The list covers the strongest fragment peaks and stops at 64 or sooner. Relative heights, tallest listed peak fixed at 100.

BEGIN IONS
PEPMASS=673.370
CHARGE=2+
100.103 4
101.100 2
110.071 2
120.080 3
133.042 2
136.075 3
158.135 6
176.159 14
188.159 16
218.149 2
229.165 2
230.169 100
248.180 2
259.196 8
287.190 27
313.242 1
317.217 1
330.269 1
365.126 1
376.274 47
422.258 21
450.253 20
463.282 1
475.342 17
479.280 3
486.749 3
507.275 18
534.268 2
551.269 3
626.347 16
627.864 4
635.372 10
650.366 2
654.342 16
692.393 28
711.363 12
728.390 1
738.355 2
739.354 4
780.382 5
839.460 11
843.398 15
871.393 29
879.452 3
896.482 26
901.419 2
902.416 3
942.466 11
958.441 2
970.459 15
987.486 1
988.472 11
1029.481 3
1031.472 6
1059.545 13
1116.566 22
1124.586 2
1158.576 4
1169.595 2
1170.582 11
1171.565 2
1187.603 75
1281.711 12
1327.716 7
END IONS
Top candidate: [+229.1629]-GYGFGC[+57.0215]VK[+229.1629]
Estimated probability: 99%
Mods: a TMT 6/10/11-plex tag on the N-terminus, carbamidomethylation on C6 and a TMT 6/10/11-plex tag on K8
Molecular formula: C56[13C]8H98N12[15N]2O15S
Source protein: Voltage-dependent anion-selective channel protein 2 (NEMVEDRAFT_v1g194326, A7SWS9)
Position in protein: 22-29
Precursor neutral mass: 1344.725 Da
Order not shown by the fragments: none
Fragment assignments: 376.274 [y1]; 475.342 [y2]; 635.372 [y3]; 692.393 [y4]; 839.460 [y5]; 896.482 [y6]; 1059.545 [y7]; 287.190 [b1]; 450.253 [b2]; 507.275 [b3]; 654.342 [b4]; 711.363 [b5]; 871.393 [b6]; 970.459 [b7]; 879.452 [y6-NH3]; 259.196 [a1]; 422.258 [a2]; 479.280 [a3]; 626.347 [a4]; 843.398 [a6]; 942.466 [a7]; 365.126 [internal-FGC[+57.0215]]; 120.080 [imm F]; 133.042 [imm C(cam)]; 136.075 [imm Y]; 230.169 [cleaved tag]

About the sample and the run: Species: Nematostella vectensis. Sample details: material: decellularized mesoglea (extracellular matrix). The proteins had been digested by trypsin. Data were collected on Q Exactive.